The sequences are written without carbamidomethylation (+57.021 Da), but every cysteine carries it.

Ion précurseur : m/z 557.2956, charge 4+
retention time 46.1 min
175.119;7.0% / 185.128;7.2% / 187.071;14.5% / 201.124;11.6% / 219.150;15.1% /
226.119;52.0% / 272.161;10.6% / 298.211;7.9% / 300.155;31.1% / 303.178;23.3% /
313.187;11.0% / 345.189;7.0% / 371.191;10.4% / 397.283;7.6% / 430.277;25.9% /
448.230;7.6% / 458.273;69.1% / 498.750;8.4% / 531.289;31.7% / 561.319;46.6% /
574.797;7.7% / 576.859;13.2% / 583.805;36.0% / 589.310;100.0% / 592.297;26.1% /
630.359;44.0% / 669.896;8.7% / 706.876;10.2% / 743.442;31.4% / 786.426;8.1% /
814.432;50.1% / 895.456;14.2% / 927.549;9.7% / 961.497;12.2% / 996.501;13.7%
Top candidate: RSTIMPQFVGLTFGVHNGHK, probability 90%
PTMs: none
Formula: C100H156N30O26S
Calculated monoisotopic mass: 2225.1528 Da
Mass error: +0.2 ppm
Cleavages seen: 9 of 19
Taxon: Caulobacter vibrioides
Marked peaks: 592.297 -> y5, 895.456 -> y8 +FGV, 448.230 -> y8^2+, 996.501 -> y9 +T, 498.750 -> y9^2+, 583.805 -> y11^2+ +GL, 706.876 -> y13^2+ +FV, 345.189 -> b3 +RST, 458.273 -> b4 +I, 589.310 -> b5 +M, 814.432 -> b7 +PQ, 961.497 -> b8 +F, 574.797 -> y11-18^2+, 430.277 -> a4, 561.319 -> a5, 786.426 -> a7, 226.119 -> PQ internal, 272.161 -> GLT internal
Further peaks fit a co-eluting peptide: GELALVLDGAR (2+, m/z 557.32): 175.119 -> y1, 187.071 -> b2, 300.155 -> b3, 303.178 -> y3, 371.191 -> b4, 531.289 -> y5, 630.359 -> y6, 743.442 -> y7

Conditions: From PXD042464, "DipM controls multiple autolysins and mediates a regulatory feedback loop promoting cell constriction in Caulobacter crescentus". Origin (species): Caulobacter vibrioides. Conditions of this sample: strain: NA1000 derivative; material: cells; extract: anti-FLAG co-immunoprecipitation after formaldehyde crosslinking. Proteins were cut into peptides with trypsin. For these measurements the instrument was Q Exactive Plus and fragmentation was done by HCD.